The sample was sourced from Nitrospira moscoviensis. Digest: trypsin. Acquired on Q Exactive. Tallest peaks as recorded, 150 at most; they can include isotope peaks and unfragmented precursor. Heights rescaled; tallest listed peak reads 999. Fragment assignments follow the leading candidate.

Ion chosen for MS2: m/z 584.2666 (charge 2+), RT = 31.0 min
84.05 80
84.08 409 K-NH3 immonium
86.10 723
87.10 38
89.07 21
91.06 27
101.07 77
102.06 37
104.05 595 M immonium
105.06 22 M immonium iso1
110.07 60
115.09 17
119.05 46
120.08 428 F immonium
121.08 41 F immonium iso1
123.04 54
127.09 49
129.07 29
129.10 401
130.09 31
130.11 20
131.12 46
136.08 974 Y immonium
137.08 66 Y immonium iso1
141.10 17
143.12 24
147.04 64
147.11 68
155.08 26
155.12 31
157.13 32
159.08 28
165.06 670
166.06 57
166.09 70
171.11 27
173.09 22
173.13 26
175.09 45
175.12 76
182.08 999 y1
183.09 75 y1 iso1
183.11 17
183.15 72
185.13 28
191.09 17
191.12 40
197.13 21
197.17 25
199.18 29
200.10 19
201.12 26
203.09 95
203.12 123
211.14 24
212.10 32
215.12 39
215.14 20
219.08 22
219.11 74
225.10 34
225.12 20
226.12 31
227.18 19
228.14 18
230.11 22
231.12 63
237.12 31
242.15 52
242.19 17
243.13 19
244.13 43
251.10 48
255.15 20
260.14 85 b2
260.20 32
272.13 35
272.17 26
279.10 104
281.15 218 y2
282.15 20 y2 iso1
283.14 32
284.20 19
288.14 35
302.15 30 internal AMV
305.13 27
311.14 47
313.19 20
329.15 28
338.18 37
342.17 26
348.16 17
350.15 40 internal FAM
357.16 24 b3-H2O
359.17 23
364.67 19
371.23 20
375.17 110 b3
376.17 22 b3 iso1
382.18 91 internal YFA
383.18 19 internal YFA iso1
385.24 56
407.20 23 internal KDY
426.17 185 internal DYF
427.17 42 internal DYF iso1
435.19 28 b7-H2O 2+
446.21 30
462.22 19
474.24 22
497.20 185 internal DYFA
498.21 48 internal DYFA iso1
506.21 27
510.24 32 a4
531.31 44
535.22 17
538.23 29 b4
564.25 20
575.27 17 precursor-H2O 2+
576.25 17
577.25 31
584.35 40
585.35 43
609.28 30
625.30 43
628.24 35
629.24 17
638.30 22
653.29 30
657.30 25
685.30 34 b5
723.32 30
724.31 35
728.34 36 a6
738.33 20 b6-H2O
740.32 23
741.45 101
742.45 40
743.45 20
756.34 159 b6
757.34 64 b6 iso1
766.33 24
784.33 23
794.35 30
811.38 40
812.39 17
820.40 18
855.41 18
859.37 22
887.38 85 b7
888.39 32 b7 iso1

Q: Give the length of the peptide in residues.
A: Number of residues: 9.

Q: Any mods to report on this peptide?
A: No.

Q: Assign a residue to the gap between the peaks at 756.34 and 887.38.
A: That is a gap of 131.04, so it matches methionine (M) (residue mass 131.04).

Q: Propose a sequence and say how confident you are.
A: MKDYFAMVY (prob. 99%)